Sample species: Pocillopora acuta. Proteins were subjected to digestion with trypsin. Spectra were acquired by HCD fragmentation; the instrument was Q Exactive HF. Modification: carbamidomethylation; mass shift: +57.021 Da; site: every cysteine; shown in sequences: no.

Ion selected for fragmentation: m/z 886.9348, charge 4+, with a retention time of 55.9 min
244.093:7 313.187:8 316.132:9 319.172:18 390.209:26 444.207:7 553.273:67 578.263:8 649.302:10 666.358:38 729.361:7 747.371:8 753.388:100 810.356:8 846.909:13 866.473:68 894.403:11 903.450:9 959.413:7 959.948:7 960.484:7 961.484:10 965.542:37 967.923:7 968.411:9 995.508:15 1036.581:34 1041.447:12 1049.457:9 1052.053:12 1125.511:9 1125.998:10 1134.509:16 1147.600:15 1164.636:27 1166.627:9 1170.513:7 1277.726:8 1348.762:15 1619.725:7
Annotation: 319.172 = y3, 390.209 = y4, 553.273 = y5, 666.358 = y6, 753.388 = y7, 866.473 = y8, 965.542 = y9, 1036.581 = y10, 1164.636 = y11, 1277.726 = y12, 1348.762 = y13, 894.403 = b7, 1170.513 = b9, 1619.725 = b13, 810.356 = b13 2+, 967.923 = b16 2+, 1049.457 = b17 2+, 1134.509 = b19 2+, 1147.600 = y11-NH3, 959.413 = b16-NH3 2+, 1125.511 = b19-H2O 2+, 1125.998 = b19-NH3 2+, 313.187 = int AIQ, 316.132 = int PAM[+15.9949], 578.263 = int PAM[+15.9949]YV, 649.302 = int PAM[+15.9949]YVA
Match: EKM[+31.9898]TQIMFETFNSPAM[+15.9949]YVAIQAVLSLYASGR (prob. 40%); alternatively EKMTQIM[+31.9898]FETFNSPAM[+15.9949]YVAIQAVLSLYASGR (prob. 40%)